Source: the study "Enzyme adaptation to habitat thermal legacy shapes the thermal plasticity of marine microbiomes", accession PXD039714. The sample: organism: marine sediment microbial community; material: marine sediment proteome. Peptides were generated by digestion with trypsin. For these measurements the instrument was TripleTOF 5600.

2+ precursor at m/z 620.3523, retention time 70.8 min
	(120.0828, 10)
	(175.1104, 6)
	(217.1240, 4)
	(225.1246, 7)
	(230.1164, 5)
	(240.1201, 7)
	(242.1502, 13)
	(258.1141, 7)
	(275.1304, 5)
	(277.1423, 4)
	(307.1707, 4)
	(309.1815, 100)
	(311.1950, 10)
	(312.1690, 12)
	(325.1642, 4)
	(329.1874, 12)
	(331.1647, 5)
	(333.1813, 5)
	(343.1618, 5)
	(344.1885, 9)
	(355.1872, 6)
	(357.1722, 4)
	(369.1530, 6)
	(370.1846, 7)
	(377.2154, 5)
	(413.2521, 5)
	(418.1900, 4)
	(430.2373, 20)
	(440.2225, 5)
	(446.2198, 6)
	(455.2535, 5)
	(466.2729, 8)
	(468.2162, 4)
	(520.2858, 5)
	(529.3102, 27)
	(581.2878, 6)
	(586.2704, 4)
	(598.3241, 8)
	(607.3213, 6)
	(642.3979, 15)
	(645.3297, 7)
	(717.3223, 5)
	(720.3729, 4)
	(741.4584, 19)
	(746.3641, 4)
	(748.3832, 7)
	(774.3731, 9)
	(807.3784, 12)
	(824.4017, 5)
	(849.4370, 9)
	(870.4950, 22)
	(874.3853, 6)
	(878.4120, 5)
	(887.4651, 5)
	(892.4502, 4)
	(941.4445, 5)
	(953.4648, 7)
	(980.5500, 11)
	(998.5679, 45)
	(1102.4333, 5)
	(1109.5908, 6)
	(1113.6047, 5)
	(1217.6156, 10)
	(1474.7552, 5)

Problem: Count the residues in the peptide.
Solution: 11 residues.

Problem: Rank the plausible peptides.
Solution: IQQEVLVTPGR, probability 90%

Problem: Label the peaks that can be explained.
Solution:
225.1246 → b2-NH3
242.1502 → b2
312.1690 → y3-NH3
329.1874 → y3
430.2373 → y4
529.3102 → y5
581.2878 → b5-NH3
598.3241 → b5
642.3979 → y6
741.4584 → y7
870.4950 → y8
980.5500 → y9-H2O
998.5679 → y9
1109.5908 → y10-NH3

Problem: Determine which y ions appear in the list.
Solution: y3, y4, y5, y6, y7, y8 and y9.

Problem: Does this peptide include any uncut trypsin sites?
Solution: None present.